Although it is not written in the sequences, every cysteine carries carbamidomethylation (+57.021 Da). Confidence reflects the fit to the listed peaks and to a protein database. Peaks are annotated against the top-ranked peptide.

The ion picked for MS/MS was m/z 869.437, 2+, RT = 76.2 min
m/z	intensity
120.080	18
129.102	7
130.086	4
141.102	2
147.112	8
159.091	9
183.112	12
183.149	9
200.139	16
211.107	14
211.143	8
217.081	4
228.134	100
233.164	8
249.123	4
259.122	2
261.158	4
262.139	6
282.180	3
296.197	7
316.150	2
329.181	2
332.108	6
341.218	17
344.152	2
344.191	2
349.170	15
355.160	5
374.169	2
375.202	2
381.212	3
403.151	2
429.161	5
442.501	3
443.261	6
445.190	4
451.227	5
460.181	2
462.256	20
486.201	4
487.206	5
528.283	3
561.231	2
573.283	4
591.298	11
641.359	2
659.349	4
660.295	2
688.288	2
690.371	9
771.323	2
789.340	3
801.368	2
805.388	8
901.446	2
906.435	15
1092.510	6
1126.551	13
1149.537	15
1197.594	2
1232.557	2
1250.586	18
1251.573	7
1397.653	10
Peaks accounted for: 147.112 y1 | 262.139 y2 | 349.170 y3 | 462.256 y4 | 591.298 y5 | 690.371 y6 | 805.388 y7 | 906.435 y8 | 1092.510 y9 | 1149.537 y10 | 1250.586 y11 | 1397.653 y12 | 228.134 b2 | 341.218 b3 | 129.102 y1-H2O | 130.086 y1-NH3 | 573.283 y5-H2O | 1232.557 y11-H2O | 211.107 b2-NH3 | 200.139 a2 | 233.164 internal LF-CO | 249.123 internal FT | 261.158 internal LF | 316.150 internal TDV | 375.202 internal NLF | 445.190 internal TDVE | 460.181 internal GWTD | 120.080 imm. F | 159.091 imm. W
Peptide: LNLFTGWTDVELSDK
Estimated probability: 99%
Alternatives: none found
Mods: none | Explained intensity: 72% | Bond coverage: 13 of 14 | Stretches of unproven order: L1-N2
Likely co-fragmented peptide: TDDPLAPQEMLFSFK (2+, m/z 869.92): 217.081 b2 | 332.108 b3 | 381.212 y3 | 429.161 b4 | 528.283 y4 | 641.359 y5 | 901.446 y7 | 1126.551 y9 | 1197.594 y10

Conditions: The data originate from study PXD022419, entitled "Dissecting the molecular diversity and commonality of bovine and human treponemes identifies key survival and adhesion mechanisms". Sample details: material: cell pellet. Digested with trypsin. Measurements were performed with Q Exactive as the instrument.